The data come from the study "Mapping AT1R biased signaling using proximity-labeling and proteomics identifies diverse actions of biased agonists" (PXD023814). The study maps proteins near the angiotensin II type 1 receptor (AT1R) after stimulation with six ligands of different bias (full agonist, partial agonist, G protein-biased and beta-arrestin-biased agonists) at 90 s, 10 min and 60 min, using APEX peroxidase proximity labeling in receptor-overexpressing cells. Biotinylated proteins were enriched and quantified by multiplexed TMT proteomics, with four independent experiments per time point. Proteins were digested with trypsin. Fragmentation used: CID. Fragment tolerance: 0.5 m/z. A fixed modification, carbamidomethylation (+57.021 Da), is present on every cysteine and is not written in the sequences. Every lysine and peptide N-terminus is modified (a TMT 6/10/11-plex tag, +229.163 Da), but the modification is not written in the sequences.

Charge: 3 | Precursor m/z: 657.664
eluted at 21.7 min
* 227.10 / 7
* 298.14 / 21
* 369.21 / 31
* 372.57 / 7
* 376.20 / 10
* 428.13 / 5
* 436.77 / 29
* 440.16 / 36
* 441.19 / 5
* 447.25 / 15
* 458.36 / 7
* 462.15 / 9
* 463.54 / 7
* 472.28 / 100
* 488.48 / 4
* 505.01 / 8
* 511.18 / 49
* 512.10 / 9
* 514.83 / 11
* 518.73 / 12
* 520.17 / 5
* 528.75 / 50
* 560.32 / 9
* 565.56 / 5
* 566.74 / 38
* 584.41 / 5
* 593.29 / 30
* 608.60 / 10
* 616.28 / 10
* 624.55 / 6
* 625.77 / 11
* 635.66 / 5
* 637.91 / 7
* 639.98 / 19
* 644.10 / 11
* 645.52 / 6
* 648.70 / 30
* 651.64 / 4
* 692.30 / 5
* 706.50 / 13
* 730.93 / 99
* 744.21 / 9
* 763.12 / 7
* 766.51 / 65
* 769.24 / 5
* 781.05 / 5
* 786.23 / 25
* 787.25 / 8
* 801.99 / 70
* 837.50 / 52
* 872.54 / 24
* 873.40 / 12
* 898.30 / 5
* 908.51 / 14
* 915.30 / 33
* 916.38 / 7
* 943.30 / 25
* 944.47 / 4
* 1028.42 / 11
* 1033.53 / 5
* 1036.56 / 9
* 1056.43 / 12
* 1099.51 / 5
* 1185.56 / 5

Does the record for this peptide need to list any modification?
No modification to report.

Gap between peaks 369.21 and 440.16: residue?
Subtraction gives 70.95, which matches the residue mass of alanine (A) (71.04).

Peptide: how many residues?
Its length is 16 residues.

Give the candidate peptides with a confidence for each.
EEQQQALEQFAAAAAH
Estimated probability: 0.99

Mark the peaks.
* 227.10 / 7 y2
* 298.14 / 21 y3
* 369.21 / 31 y4
* 372.57 / 7 ?
* 376.20 / 10 ?
* 428.13 / 5 ?
* 436.77 / 29 b5^2
* 440.16 / 36 y5
* 441.19 / 5 y5 iso1
* 447.25 / 15 ?
* 458.36 / 7 y9^2
* 462.15 / 9 ?
* 463.54 / 7 ?
* 472.28 / 100 b6^2
* 488.48 / 4 ?
* 505.01 / 8 ?
* 511.18 / 49 y6
* 512.10 / 9 y6 iso1
* 514.83 / 11 y10^2
* 518.73 / 12 ?
* 520.17 / 5 ?
* 528.75 / 50 b7^2
* 560.32 / 9 ?
* 565.56 / 5 ?
* 566.74 / 38 ?
* 584.41 / 5 b8-18^2
* 593.29 / 30 b8^2
* 608.60 / 10 ?
* 616.28 / 10 b3
* 624.55 / 6 ?
* 625.77 / 11 ?
* 635.66 / 5 ?
* 637.91 / 7 ?
* 639.98 / 19 ?
* 644.10 / 11 ?
* 645.52 / 6 ?
* 648.70 / 30 ?
* 651.64 / 4 precursor-18^3
* 692.30 / 5 ?
* 706.50 / 13 ?
* 730.93 / 99 b10^2
* 744.21 / 9 b4
* 763.12 / 7 ?
* 766.51 / 65 b11^2
* 769.24 / 5 y8-17
* 781.05 / 5 ?
* 786.23 / 25 y8
* 787.25 / 8 y8 iso1
* 801.99 / 70 b12^2
* 837.50 / 52 b13^2
* 872.54 / 24 b5
* 873.40 / 12 b5 iso1
* 898.30 / 5 y9-17
* 908.51 / 14 b15^2
* 915.30 / 33 y9
* 916.38 / 7 y9 iso1
* 943.30 / 25 b6
* 944.47 / 4 b6 iso1
* 1028.42 / 11 y10
* 1033.53 / 5 ?
* 1036.56 / 9 ?
* 1056.43 / 12 b7
* 1099.51 / 5 y11
* 1185.56 / 5 b8

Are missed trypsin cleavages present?
Zero missed sites.